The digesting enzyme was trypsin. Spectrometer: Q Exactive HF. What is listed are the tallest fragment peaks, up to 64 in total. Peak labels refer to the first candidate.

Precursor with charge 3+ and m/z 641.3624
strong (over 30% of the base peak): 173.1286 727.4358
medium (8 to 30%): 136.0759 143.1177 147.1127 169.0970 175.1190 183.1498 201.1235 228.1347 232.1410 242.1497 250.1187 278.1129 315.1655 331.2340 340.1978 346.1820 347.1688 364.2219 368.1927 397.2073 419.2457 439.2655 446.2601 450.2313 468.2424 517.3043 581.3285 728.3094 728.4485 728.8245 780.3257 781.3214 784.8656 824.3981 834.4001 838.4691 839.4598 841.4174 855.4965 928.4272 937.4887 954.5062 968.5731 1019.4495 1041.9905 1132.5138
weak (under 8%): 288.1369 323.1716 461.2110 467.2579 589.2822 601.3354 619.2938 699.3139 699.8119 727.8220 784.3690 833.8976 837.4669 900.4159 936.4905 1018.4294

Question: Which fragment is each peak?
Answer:
147.1127,y1 +K
331.2340,y3 +AI
446.2601,y4 +D
517.3043,y5 +A
727.4358,y7 +PI
364.2219,y7^2
855.4965,y8 +Q
968.5731,y9 +L
368.1927,b4
467.2579,b5 +V
841.4174,b9
954.5062,b10 +L
838.4691,y8-NH3
419.2457,y8-H2O^2
450.2313,b5-NH3
824.3981,b9-NH3
936.4905,b10-H2O
937.4887,b10-NH3
340.1978,a4
439.2655,a5
397.2073,int PIAD
468.2424,int PIADA
581.3285,int PIADAI
136.0759,imm Y

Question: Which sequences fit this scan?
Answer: GPNVVGPYGLLQPIADAIK
Match probability: 0.99
Alternatives: nothing close
Another precursor seems to contribute: SLNYGGIGMVIGHEITHGFDDNGR (4+, m/z 640.56): y1 175.1190, b2 201.1235, y2 232.1410, b3 315.1655, y3 346.1820, y4 461.2110, y7 780.3257, y9 1018.4294